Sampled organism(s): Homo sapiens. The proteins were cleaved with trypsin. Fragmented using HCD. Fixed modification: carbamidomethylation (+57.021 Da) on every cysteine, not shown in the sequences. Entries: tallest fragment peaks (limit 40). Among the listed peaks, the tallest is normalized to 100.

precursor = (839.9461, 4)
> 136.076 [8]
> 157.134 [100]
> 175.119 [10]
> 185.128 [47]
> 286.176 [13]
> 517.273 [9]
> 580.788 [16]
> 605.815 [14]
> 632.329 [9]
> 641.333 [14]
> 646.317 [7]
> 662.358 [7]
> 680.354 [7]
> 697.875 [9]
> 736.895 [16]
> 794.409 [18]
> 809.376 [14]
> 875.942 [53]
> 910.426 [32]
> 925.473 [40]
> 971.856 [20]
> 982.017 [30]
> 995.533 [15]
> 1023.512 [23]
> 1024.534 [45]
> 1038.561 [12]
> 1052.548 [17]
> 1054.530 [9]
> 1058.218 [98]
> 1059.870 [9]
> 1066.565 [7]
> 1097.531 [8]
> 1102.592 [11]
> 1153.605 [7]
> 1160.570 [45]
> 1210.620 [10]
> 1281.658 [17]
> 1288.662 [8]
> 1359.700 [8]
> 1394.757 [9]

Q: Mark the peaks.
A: y1 +R 175.12 | y4 +NVE 517.27 | y5 +E 646.32 | y6 +Y 809.38 | y7 +T 910.43 | y8 +L 1023.51 | y9 +H 1160.57 | y9++ 580.79 | y10 +K 1288.66 | y11 +A 1359.70 | y11++ 680.35 | y12++ +I 736.90 | y13++ +D 794.41 | y14++ +Y 875.94 | y15++ +V 925.47 | y16++ +L 982.02 | y17++ +L 1038.56 | y19++ +GA 1102.59 | y25+++ 971.86 | y26+++ +A 995.53 | y27+++ +S 1024.53 | y28+++ +T 1058.22 | b2 +AI 185.13 | b3 +T 286.18 | b10 1054.53 | b11 +V 1153.61 | b12 +G 1210.62 | b12++ 605.82 | b13 +A 1281.66 | b13++ 641.33 | b14++ +L 697.88 | b13-H2O++ 632.33 | a2 157.13 | imm Y 136.08

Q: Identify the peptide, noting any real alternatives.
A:
1. AITSAYYRGAVGALLVYDIAKHLTYENVER | confident, 99%

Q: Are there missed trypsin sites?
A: It contains 2, located after R8 and K21.

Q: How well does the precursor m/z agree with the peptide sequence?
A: Against the calculated m/z of 839.9464, the error is -0.4 ppm.